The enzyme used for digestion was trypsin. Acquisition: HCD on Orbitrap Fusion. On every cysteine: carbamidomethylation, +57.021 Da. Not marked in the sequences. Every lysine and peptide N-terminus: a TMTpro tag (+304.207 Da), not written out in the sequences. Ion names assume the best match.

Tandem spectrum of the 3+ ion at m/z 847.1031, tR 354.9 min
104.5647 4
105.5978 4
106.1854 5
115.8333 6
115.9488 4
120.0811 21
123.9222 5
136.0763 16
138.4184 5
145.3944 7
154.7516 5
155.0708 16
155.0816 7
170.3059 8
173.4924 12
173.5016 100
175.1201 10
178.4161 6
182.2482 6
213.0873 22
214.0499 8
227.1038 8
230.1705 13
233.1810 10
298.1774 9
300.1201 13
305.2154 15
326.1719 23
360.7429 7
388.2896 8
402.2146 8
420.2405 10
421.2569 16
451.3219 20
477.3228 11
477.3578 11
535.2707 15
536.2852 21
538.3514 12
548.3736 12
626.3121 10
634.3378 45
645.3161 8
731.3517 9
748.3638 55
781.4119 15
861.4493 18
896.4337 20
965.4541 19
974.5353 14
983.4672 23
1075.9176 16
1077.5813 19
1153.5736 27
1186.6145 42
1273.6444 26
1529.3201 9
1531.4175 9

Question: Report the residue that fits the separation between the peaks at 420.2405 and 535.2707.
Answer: The step is 115.0302; aspartate (D) has residue mass 115.0269 and matches it.

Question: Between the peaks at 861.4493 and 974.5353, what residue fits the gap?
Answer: Peak-to-peak difference 113.0860; matches leucine or isoleucine (L/I), residue mass 113.0841.

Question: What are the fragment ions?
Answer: 748.36 [y6+] | 634.34 [b3+] | 1186.61 [y10+] | 1153.57 [b8+] | 1273.64 [y11+] | 326.17 [PDL internal] | 983.47 [b6+] | 213.09 [PD internal] | 120.08 [imm F] | 536.29 [y4+] | 896.43 [b5+] | 965.45 [b6-H2O+] | 861.45 [y7+] | 421.26 [y3+] | 305.22 [intact tag] | 781.41 [b4+] | 535.27 [b2+] | 974.54 [y8+] | 300.12 [SPD internal] | 175.12 [y1+] | 420.24 [b1+] | 298.18 [ISP internal]

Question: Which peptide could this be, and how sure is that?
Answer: N(+0.98)DVFDSLGISPDLLPDDFVR [confident, 99%]

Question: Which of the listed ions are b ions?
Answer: b1, b2, b3, b4, b5, b6 and b8.

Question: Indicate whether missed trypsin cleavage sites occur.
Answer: None were missed.